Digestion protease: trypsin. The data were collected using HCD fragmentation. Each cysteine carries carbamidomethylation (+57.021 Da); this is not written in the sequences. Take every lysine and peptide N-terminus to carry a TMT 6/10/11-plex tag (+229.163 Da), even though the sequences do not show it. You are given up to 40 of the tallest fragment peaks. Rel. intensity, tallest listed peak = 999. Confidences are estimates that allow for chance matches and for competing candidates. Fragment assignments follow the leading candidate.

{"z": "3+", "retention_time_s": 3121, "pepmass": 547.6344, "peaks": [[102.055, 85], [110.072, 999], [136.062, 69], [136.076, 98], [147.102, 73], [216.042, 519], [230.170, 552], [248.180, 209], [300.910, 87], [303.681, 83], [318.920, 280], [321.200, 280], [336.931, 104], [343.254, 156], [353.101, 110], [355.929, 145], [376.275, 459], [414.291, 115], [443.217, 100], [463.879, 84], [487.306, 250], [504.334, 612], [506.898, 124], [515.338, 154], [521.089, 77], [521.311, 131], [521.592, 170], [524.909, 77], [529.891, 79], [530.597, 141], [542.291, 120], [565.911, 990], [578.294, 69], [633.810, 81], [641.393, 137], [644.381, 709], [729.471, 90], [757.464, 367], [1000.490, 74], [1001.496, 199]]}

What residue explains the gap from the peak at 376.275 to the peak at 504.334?
Measured gap 128.059 versus residue mass 128.059: a match to glutamine (Q).

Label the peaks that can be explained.
102.055: imm. E | 110.072: imm. H | 136.076: imm. Y | 216.042: imm. Y(ph) | 230.170: intact tag | 321.200: y3++ | 343.254: b1+ | 376.275: y1+ | 414.291: b2+ | 487.306: y2-NH3+ | 504.334: y2+ | 515.338: b3+ | 641.393: y3+ | 644.381: b4+ | 729.471: a5+ | 757.464: b5+ | 1000.490: b6+

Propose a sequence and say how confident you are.
LATELY(ph)HQK
Est. probability: 99%

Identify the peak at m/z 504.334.
Identity of m/z 504.334: y2+ - the last 2 residues (QK), charge 1+.

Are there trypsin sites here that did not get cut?
There are none.

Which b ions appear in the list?
b1, b2, b3, b4, b5 and b6.